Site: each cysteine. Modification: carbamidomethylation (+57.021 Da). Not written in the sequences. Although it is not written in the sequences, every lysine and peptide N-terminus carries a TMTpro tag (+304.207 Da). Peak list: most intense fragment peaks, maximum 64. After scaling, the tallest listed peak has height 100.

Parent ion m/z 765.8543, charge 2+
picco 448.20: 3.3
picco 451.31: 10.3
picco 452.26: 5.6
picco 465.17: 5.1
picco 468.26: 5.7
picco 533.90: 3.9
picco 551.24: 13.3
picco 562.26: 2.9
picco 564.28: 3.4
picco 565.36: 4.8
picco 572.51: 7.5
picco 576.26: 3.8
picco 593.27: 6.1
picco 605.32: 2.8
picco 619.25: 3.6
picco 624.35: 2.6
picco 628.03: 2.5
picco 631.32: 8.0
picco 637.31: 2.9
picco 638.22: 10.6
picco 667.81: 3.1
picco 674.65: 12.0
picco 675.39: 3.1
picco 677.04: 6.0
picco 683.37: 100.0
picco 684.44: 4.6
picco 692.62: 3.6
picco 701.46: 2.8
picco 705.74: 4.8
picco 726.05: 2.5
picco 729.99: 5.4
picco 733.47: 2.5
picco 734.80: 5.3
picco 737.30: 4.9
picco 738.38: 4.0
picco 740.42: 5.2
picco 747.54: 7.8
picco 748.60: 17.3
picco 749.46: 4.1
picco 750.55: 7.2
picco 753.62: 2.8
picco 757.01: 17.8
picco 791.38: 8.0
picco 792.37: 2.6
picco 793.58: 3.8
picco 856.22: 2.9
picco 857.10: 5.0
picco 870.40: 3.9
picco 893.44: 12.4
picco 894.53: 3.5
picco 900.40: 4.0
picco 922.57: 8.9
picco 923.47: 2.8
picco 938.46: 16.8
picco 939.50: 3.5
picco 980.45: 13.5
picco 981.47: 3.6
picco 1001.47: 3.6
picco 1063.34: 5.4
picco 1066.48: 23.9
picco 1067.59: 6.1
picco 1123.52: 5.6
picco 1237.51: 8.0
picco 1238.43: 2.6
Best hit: YYCFQGNQF
How sure: confident, 99%
Modified residues: only the fixed ones; Calculated monoisotopic mass: 1529.6934 Da; Backbone bonds with an ion: 7 of 8; Peptide ends: one end was not made by the enzyme; Stretches of unproven order: Q8-F9
Ions assigned: 465.17 = y4; 593.27 = y5; 740.42 = y6; 900.40 = y7; 1063.34 = y8; 468.26 = b1; 631.32 = b2; 791.38 = b3; 938.46 = b4; 1066.48 = b5; 1123.52 = b6; 1237.51 = b7; 448.20 = y4-NH3; 576.26 = y5-NH3; 757.01 = precursor-H2O++; 792.37 = b3 isotope; 939.50 = b4 isotope; 1067.59 = b5 isotope; 1238.43 = b7 isotope

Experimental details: The biological material was derived from Homo sapiens. Sample conditions: material: retina (macular punch inferior to fovea); mixed in multiplex: post-mortem interval 12 h and 18 h, 7 donors; fraction: high pH fraction 26% acetonitrile. Proteins were digested with trypsin. How were the spectra acquired? On Orbitrap Eclipse, using CID. Fragment m/z values are accurate only to about 0.5.